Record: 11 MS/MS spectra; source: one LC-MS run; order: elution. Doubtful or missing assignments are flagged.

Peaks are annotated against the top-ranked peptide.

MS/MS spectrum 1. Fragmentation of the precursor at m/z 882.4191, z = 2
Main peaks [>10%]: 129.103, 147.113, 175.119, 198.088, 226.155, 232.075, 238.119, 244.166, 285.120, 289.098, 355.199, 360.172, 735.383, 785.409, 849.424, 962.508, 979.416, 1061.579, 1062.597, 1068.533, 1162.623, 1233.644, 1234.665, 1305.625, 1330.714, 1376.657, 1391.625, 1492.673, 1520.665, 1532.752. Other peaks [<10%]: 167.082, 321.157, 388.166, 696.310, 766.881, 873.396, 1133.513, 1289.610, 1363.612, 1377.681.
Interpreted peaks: y1 +K (147.113), y2 +P (244.166), y5 +YC[+57.0215]E (696.310), y8 +PGE (979.416), y11 +GVR[+14.0157] (1305.625), y12 +A (1376.657), y14 +GV (1532.752), y14(2+) (766.881), b2 +AC[+57.0215] (232.075), b3 +G (289.098), b4 +V (388.166), b8 (785.409), b11 +PGE (1068.533), b13 +YC[+57.0215] (1391.625), b14 +E (1520.665), y1-18 (129.103), y2-18 (226.155), y3-18 (355.199), a4 (360.172), a14 (1492.673)
ID: AC[+57.0215]GVAGVR[+14.0157]PGEYC[+57.0215]EPK
Reliability: fairly confident, 85%
Modified residues: carbamidomethylation on C2, methylation on R8 and carbamidomethylation on C13

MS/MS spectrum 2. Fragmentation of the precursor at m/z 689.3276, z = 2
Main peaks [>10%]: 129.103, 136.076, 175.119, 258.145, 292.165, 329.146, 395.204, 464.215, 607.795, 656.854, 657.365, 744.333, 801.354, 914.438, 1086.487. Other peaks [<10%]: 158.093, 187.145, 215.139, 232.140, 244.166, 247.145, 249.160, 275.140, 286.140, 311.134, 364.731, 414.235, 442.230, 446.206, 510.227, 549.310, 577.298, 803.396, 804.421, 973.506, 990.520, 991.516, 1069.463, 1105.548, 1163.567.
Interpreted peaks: y1 +R (175.119), y2 +G (232.140), y3 +Y (395.204), y4 +D (510.227), y6 +SF (744.333), y7 +G (801.354), y8 +I (914.438), y9 +D[+57.0215] (1086.487), y10(2+) +K (607.795), b2 +YK (292.165), b3 +D[+57.0215] (464.215), b4 +I (577.298), y1-17 (158.093), y9-17 (1069.463), b2-17 (275.140), b3-18 (446.206), internal IGS (258.145), internal D[+57.0215]I (286.140), internal KD[+57.0215]I (414.235), immonium Y (136.076)
ID: YKD[+57.0215]IGSFDYGR
Reliability: fairly confident, 90%
Modified residues: carbamidomethylation on D3

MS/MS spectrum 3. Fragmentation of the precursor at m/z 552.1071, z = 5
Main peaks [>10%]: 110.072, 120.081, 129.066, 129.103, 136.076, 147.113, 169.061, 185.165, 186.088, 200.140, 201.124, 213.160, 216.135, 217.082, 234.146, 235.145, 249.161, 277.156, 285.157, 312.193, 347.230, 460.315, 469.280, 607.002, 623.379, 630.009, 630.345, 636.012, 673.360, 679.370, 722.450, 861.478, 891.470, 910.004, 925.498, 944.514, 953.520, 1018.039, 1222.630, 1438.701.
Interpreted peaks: no ion series assigned
ID: none found

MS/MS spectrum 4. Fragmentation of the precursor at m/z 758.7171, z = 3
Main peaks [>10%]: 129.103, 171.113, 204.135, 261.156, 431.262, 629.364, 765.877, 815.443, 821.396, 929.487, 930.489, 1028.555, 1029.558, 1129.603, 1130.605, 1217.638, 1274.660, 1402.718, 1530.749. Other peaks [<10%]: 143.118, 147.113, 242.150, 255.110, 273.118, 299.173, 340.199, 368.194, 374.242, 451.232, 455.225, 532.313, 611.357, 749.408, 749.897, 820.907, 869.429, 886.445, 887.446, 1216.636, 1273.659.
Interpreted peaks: y1 +K (147.113), y2 +G (204.135), y14 (1530.749), y14(2+) (765.877), y16(2+) +LQ (886.445), b2 +IG (171.113), y1-18 (129.103), y15-18(2+) (820.907), y15-17(2+) (821.396), a2 (143.118)
ID: IGTTELQPGLAEKWDVSEDGK selected as M+1
Reliability: fairly confident, 90%
Modified residues: none

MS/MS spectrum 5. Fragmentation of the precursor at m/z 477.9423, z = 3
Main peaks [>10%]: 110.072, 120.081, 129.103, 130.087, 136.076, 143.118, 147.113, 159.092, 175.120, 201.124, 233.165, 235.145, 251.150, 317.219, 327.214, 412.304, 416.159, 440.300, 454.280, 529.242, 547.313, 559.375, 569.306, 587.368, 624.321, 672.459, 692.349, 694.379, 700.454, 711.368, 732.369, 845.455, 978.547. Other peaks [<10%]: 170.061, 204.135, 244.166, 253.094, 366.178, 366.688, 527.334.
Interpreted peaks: y1 +K (147.113), y2 +G (204.135), y3 +L (317.219), y4 +H (454.280), y5 +D (569.306), y6 +Y (732.369), y6(2+) (366.688), y7 +L (845.455), b3 +RIG (327.214), b4 +L (440.300), b5 +F (587.368), b6 +L (700.454), b8 +YD (978.547), y1-18 (129.103), y1-17 (130.087), a4 (412.304), a5 (559.375), a6 (672.459), internal HL (251.150), internal DH (253.094), internal DHL (366.178), internal YDH (416.159), internal LYDH (529.242), immonium H (110.072), immonium F (120.081), immonium Y (136.076)
ID: RIGLFLYDHLGK
Reliability: confident, 99%
Modified residues: none | Specificity: one end was not made by the enzyme

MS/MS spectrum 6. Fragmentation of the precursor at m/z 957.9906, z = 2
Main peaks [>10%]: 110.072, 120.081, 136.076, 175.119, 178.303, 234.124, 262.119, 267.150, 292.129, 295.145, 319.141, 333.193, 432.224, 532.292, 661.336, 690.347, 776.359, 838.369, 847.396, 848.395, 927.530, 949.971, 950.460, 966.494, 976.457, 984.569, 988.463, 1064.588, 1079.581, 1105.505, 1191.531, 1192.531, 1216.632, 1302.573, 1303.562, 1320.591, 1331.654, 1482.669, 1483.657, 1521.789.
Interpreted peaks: y1 +R (175.119), y8 (927.530), y9 +H (1064.588), b2 +FF (295.145), b8 (988.463), a2 (267.150), immonium H (110.072), immonium F (120.081)
ID: FFVAD[+57.0215]DVHPQTLDVVR
Reliability: doubtful, 20%
Also possible: FFVADD[+57.0215]VHPQTLDVVR, doubtful, 20%

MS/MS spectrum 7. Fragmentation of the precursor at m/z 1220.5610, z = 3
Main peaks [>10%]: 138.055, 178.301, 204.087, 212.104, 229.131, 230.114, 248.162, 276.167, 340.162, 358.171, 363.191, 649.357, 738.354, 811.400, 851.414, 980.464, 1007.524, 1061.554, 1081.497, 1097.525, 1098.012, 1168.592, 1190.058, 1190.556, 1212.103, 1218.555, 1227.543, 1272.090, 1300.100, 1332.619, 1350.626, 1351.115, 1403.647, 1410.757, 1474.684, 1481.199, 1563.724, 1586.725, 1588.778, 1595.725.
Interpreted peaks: y2 +TK (248.162), y3 +D (363.191), y6 +SAK (649.357), y8 +SD (851.414), y10 +SE[+14.0157] (1081.497), y11 +H (1218.555), y12 +N (1332.619), y13 +A (1403.647), b3 +GAT (230.114), b4 +Q (358.171), y15-17 (1586.725), b3-18 (212.104), b4-18 (340.162)
ID: GATQINDMLTGYGQWEYQISANHSE[+14.0157]SDSAKDTK
Reliability: doubtful, 30%

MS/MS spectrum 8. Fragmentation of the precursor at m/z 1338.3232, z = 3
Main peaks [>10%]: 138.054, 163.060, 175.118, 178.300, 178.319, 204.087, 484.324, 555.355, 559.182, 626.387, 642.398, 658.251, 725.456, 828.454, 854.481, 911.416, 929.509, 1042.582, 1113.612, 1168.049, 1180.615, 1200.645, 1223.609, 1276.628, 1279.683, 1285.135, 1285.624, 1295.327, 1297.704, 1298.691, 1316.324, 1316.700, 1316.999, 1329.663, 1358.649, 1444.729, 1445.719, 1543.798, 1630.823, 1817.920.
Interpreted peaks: y1 +R (175.118), y4 +PVI (484.324), y5 +A (555.355), y6 +S (642.398), y8 +GE (828.454), y9 +T (929.509), y10 +I (1042.582), y11 +A (1113.612), y12 +S (1200.645), y14 +DE (1444.729), y15 +V (1543.798), y16 +S (1630.823), b13 (1297.704), b13-18 (1279.683), internal PC[+57.0215]DGE (559.182), internal PC[+57.0215]DGEV (658.251)
ID: KGDVVLVEAGDTIPC[+57.0215]DGEVLEGGASVDESAITGESAPVIR selected as M+1
Reliability: fairly confident, 90%
Modified residues: carbamidomethylation on C15

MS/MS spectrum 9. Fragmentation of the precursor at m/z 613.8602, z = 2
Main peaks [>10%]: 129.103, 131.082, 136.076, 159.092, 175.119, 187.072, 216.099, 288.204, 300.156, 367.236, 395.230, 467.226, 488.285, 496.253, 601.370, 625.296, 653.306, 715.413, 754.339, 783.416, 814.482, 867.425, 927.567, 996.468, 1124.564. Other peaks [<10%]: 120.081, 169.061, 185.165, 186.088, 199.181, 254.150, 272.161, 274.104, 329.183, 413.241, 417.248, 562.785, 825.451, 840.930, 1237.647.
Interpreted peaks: no ion series assigned
ID: no reliable match

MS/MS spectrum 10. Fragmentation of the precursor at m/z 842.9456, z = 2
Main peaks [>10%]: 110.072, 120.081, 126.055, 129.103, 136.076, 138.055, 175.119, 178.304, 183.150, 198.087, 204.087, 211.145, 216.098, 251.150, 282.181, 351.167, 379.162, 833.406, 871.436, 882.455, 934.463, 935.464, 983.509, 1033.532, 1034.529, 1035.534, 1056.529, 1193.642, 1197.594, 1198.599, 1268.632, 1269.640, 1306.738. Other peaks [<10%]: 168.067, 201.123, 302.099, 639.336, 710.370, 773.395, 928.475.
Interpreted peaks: y5 (639.336), y6 +A (710.370), y8 +TA (882.455), y9 +T (983.509), y11 +PI (1193.642), y12 +L (1306.738), b2 +[+57.0215]-TG (216.098), b3 +Y (379.162), y1-18 (129.103), b2-18 (198.087), a3 (351.167), internal LP-28 (183.150), internal LP (211.145), immonium Y (136.076)
ID: [+57.0215]-TGYLPITTAAYDLTK
Reliability: leaning, 70%

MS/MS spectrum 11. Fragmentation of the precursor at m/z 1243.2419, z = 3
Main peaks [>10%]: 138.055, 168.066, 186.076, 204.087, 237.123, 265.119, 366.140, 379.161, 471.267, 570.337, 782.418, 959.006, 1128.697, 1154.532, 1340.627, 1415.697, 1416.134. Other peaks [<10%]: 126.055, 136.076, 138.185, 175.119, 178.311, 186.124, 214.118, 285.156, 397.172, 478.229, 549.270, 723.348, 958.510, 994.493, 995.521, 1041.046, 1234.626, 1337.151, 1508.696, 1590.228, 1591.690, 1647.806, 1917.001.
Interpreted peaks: y1 +R (175.119), y4 +PQA (471.267), y5 +V (570.337), y7 +PD (782.418), y9 +PD (994.493), y10 +C[+57.0215] (1154.532), y12 +SV (1340.627), y15 +GHI (1647.806), b2 +TY (265.119), b3 +N (379.161), b4 +V (478.229), b5 +A (549.270), a2 (237.123), internal NVA (285.156), immonium Y (136.076)
ID: TYNVAYWGNNYYDVNELGHISVC[+57.0215]PDPDVPQAR selected as M+1
Reliability: tentative, 45%
Also possible: TYNVAYWGNNYYDVN[+0.9840]ELGHISVC[+57.0215]PDPDVPQAR, doubtful, 15%; TYNVAYWGNN[+0.9840]YYDVNELGHISVC[+57.0215]PDPDVPQAR, doubtful, 10%; TYNVAYWGN[+0.9840]NYYDVNELGHISVC[+57.0215]PDPDVPQAR, doubtful, 10%

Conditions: The proteins had been digested by trypsin. The instrument in this experiment was Orbitrap Fusion Lumos; ions were fragmented by HCD.